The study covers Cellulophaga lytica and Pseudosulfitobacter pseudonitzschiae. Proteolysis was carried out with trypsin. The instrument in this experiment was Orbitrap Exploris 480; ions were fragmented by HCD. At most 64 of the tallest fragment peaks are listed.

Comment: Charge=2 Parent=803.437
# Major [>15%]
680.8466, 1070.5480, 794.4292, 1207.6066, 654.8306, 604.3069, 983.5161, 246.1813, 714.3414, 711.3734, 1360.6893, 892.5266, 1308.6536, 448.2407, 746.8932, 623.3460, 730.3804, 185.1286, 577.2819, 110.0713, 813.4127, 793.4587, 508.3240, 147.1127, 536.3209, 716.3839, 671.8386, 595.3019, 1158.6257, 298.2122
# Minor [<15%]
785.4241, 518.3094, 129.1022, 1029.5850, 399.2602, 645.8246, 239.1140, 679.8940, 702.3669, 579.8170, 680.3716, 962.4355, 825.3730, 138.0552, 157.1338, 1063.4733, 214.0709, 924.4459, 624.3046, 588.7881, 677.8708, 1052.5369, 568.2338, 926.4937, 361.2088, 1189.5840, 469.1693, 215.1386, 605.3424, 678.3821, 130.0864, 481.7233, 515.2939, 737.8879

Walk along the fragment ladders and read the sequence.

The neutral mass of the precursor (m/z 803.437, 2+) is 1604.859 Da.

y series | from C-terminus | start H2O + H+ (19.018):
y1 147.1127: +128.0949 = K
y2 246.1813: +99.0686 = V
y3 361.2088: +115.0275 = D
y4 448.2407: +87.0319 = S
y5 577.2819: +129.0412 = E
y6 714.3414: +137.0595 = H
y7 813.4127: +99.0713 = V
y8 926.4937: +113.0810 = L/I
y9 983.5161: +57.0224 = G
y10 1070.5480: +87.0319 = S
y11 1207.6066: +137.0586 = H
y12 1308.6536: +101.0470 = T
Between the last y ion and the whole peptide (MH+): 297.21 = an open gap

Take a proton (1.007) as the start and read the b series from the N-terminus:
b2 185.1286: +184.1213 = possibly A + L/I
b3 298.2122: +113.0836 = L/I
b4 399.2602: +101.0480 = T
b5 536.3209: +137.0607 = H
b6 623.3460: +87.0251 = S
b7 680.3716: +57.0256 = G
b8 793.4587: +113.0871 = L/I
b9 892.5266: +99.0679 = V
b10 1029.5850: +137.0584 = H
b11 1158.6257: +129.0407 = E
b13 1360.6893: +202.0636 = possibly A + M, or C + V, or D + S
Mass difference, last b ion to MH+ minus H2O: 227.17 = possibly K + V

From these steps alone: {184.1213}LTHSGLVHESDVK. L stands for leucine or isoleucine, which have the same mass.

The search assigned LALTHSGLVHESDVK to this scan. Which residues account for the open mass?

The gap of 184.1213 is LA, calculated 184.121.
The peptide's calculated mass is 1604.852 Da.

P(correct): 99%
Assigned peaks: 110.0713: immonium H | 129.1022: y1-H2O | 130.0864: y1-NH3 | 147.1127: y1 | 157.1338: a2 | 185.1286: b2 | 215.1386: internal LT | 239.1140: internal TH | 246.1813: y2 | 298.2122: b3 | 361.2088: y3 | 399.2602: b4 | 448.2407: y4 | 469.1693: internal HESD | 508.3240: a5 | 515.2939: b10++ | 518.3094: b5-H2O | 536.3209: b5 | 577.2819: y5 | 579.8170: b11++ | 595.3019: y11-H2O++ | 604.3069: y11++ | 605.3424: b6-H2O | 623.3460: b6 | 645.8246: y12-H2O++ | 654.8306: y12++ | 671.8386: b13-H2O++ | 680.3716: b7 | 680.8466: b13++ | 702.3669: y13-H2O++ | 711.3734: y13++ | 714.3414: y6 | 730.3804: b14++ | 737.8879: y14-H2O++ | 746.8932: y14++ | 793.4587: b8 | 794.4292: parent-H2O++ | 813.4127: y7 | 892.5266: b9 | 926.4937: y8 | 983.5161: y9 | 1029.5850: b10 | 1052.5369: y10-H2O | 1070.5480: y10 | 1158.6257: b11 | 1207.6066: y11 | 1308.6536: y12 | 1360.6893: b13